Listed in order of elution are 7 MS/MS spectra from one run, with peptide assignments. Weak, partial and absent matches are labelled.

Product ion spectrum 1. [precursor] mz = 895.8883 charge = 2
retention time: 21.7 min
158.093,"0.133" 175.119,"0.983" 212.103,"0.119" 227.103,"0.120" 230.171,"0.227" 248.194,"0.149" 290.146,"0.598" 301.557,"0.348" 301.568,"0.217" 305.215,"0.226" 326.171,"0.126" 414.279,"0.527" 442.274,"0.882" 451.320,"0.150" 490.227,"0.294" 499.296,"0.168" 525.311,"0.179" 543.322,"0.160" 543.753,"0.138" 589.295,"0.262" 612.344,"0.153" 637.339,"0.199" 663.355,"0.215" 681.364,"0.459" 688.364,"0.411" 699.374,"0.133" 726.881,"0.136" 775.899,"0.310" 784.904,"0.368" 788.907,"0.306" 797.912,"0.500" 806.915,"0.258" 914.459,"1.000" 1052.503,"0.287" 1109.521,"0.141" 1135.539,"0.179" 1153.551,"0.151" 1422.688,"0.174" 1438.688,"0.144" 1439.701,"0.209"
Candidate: (+304.21)-HTS(+79.97)S(+79.97)PEVVAEDR, 0.95
Taxon: Mus musculus
Observed mass: 1789.762 Da
Fragment annotation: y1-NH3+ at 158.093; y1+ at 175.119; internal-PE at 227.103; y2+ at 290.146; tag ion at 305.215; internal-PEV at 326.171; a1+ at 414.279; b1+ at 442.274; y4+ at 490.227; b2-H2O+ at 525.311; b2+ at 543.322; y5+ at 589.295; b3-H3PO4+ at 612.344; y6+ at 688.364; y8+ at 914.459

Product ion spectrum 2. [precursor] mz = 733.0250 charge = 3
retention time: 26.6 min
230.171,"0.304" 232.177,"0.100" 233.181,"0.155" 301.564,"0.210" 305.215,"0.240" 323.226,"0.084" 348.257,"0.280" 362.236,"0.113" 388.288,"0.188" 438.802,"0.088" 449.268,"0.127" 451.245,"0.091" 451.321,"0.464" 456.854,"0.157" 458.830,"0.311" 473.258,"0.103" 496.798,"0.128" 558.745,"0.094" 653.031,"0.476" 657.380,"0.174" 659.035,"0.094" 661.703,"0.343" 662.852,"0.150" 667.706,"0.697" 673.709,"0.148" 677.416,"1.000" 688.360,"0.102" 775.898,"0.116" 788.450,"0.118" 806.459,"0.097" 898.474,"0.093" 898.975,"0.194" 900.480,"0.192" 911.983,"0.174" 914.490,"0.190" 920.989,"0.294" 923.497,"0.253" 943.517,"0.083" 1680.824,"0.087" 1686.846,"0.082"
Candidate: (+304.21)-GST(+79.97)SS(+79.97)TRLHEPEK(+304.21), 0.40; or (+304.21)-GSTS(+79.97)S(+79.97)TRLHEPEK(+304.21), 0.30; or (+304.21)-GST(+79.97)S(+79.97)STRLHEPEK(+304.21), 0.15
Observed mass: 2196.053 Da
Fragment annotation under the best match: tag ion at 305.215; b1+ at 362.236; b2+ at 449.268; y1+ at 451.321; y8++ at 657.380; y3+ at 677.416; y4-H2O+ at 788.450; y4+ at 806.459; y5+ at 943.517

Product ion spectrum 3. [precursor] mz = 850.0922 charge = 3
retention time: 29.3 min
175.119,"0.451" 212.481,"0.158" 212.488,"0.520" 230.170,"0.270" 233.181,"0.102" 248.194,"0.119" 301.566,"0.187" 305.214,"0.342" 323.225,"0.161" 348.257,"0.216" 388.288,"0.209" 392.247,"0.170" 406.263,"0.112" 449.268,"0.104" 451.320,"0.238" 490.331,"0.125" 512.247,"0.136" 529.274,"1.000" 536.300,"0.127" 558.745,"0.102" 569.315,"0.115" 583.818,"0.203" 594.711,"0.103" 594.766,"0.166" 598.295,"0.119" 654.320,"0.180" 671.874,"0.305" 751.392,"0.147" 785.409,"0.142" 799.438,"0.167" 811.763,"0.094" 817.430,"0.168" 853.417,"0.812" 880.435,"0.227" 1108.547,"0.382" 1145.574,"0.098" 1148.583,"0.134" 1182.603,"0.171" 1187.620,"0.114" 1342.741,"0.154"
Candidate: (+304.21)-SGSSQELDGK(+304.21)PSAS(+79.97)PQER, 0.95
Taxon: Mus musculus
Observed mass: 2547.255 Da
Fragment annotation: y1+ at 175.119; tag ion at 305.214; b1+ at 392.247; b2+ at 449.268; internal-GK(+304.21) at 490.331; y4-NH3+ at 512.247; y4+ at 529.274; b3+ at 536.300; y5-H3PO4+ at 598.295; y10-H3PO4++ at 671.874; b5+ at 751.392; b10++ at 799.438; p-H3PO4+++ at 817.430; y8-H3PO4+ at 853.417; b6+ at 880.435; b8+ at 1108.547; y10-H3PO4+ at 1342.741

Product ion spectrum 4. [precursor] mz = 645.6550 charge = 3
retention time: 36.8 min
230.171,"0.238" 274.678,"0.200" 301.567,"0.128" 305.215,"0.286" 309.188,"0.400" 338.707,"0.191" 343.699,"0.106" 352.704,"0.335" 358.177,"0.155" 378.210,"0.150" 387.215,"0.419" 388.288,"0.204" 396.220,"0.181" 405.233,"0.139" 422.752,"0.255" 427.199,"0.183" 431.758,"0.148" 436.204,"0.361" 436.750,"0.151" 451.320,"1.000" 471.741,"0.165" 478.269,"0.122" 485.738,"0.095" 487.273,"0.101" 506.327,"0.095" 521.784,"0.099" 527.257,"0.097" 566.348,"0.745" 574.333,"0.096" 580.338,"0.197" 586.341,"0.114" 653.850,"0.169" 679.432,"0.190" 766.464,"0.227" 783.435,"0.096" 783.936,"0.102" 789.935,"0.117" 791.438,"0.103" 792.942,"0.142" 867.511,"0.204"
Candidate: (+304.21)-SRS(+79.97)SS(+79.97)VTSIDK(+304.21), 0.85
Taxon: Mus musculus
Observed mass: 1933.943 Da
Fragment annotation: b2++ at 274.678; tag ion at 305.215; b3-H3PO4++ at 309.188; b4-H3PO4++ at 352.704; b3++ at 358.177; b5-H3PO4++ at 436.204; y1+ at 451.320; b6-H3PO4++ at 485.738; y2+ at 566.348; y3+ at 679.432; y4+ at 766.464; y5+ at 867.511

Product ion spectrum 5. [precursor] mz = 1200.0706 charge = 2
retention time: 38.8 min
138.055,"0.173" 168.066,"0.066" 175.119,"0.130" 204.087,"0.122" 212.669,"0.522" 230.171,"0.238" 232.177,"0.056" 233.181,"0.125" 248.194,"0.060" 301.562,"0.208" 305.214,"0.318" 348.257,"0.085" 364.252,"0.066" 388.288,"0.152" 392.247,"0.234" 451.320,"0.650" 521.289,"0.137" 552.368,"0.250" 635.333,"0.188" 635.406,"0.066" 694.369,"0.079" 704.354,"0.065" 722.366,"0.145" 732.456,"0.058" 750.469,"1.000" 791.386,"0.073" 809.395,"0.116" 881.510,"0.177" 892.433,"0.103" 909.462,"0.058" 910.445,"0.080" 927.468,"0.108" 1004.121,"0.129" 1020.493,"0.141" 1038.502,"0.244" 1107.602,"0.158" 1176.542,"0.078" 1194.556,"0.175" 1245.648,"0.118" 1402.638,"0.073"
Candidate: (+304.21)-SENSSTQSS(+79.97)PEMPTTK(+304.21), 0.90; or (+304.21)-SENSSTQS(+79.97)SPEMPTTK(+304.21), 0.10
Taxon: Mus musculus
Observed mass: 2398.127 Da
Fragment annotation under the best match: tag ion at 305.214; a1+ at 364.252; b1+ at 392.247; y1+ at 451.320; b2+ at 521.289; y2+ at 552.368; b3+ at 635.333; y3-H2O+ at 635.406; a4+ at 694.369; b4-H2O+ at 704.354; b4+ at 722.366; y4-H2O+ at 732.456; y4+ at 750.469; b5-H2O+ at 791.386; b5+ at 809.395; y5+ at 881.510; b6-H2O+ at 892.433; b6+ at 910.445; b7-H2O+ at 1020.493; b7+ at 1038.502; y7+ at 1107.602; b9-H3PO4+ at 1194.556

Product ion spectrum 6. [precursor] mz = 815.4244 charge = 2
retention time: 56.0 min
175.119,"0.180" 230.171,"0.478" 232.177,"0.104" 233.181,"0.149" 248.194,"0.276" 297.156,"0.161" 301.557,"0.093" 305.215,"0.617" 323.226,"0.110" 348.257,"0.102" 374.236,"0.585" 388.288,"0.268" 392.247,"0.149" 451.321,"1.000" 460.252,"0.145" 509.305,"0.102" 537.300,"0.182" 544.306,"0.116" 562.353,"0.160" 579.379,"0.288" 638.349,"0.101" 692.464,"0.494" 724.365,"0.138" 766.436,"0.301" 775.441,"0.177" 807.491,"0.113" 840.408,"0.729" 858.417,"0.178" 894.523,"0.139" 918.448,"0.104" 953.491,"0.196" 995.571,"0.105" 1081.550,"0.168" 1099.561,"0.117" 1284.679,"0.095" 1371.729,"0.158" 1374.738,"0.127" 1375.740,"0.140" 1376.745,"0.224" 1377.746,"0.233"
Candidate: (+304.21)-S(+79.97)YTSDLQK(+304.21), 0.95
Taxon: Mus musculus
Observed mass: 1628.834 Da
Fragment annotation: tag ion at 305.215; y1+ at 451.321; b2-H3PO4+ at 537.300; y2-NH3+ at 562.353; y2+ at 579.379; b3-H3PO4+ at 638.349; y3+ at 692.464; p-H3PO4++ at 766.436; y4+ at 807.491; b5-H3PO4+ at 840.408; y5+ at 894.523; b6-H3PO4+ at 953.491; y6+ at 995.571; b7-H3PO4+ at 1081.550

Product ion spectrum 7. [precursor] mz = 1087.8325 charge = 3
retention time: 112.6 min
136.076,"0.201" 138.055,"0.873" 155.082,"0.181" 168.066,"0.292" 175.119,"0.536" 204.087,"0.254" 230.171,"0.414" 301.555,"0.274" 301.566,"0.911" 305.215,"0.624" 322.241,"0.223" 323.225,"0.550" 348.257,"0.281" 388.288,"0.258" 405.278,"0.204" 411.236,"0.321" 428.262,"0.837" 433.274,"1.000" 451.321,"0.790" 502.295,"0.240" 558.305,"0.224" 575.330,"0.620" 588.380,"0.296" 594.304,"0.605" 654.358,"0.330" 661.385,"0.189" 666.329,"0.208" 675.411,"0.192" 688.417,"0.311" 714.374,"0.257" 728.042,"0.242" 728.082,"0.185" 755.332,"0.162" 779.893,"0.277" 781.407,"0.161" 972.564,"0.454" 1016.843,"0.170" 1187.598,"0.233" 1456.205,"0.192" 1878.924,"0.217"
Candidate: (+304.21)-QPS(+79.97)RESTDGSINSYSS(+79.97)EGNLIFPGVR, 0.15; or (+304.21)-QPS(+79.97)RESTDGSINSYS(+79.97)SEGNLIFPGVR, 0.15; or (+304.21)-QPSRES(+79.97)TDGSINSYSS(+79.97)EGNLIFPGVR, 0.15; or (+304.21)-QPSRES(+79.97)TDGSINSYS(+79.97)SEGNLIFPGVR, 0.10
Observed mass: 3260.476 Da
Fragment annotation under the best match: Imm-Y at 136.076; internal-PG at 155.082; y1+ at 175.119; tag ion at 305.215; a1+ at 405.278; y4-NH3+ at 411.236; y4+ at 428.262; b1+ at 433.274; y5-NH3+ at 558.305; y5+ at 575.330; b8-H3PO4++ at 594.304; b10-H3PO4++ at 666.329; y6+ at 688.417; b12-H3PO4++ at 779.893; y9+ at 972.564; b8-H3PO4+ at 1187.598; y18-H3PO4+ at 1878.924

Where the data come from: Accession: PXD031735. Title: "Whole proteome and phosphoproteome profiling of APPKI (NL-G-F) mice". Species of origin: Mus musculus. Sample conditions: material: brain. Proteolysis was carried out with trypsin. MS/MS on Q Exactive HF, fragmentation by HCD.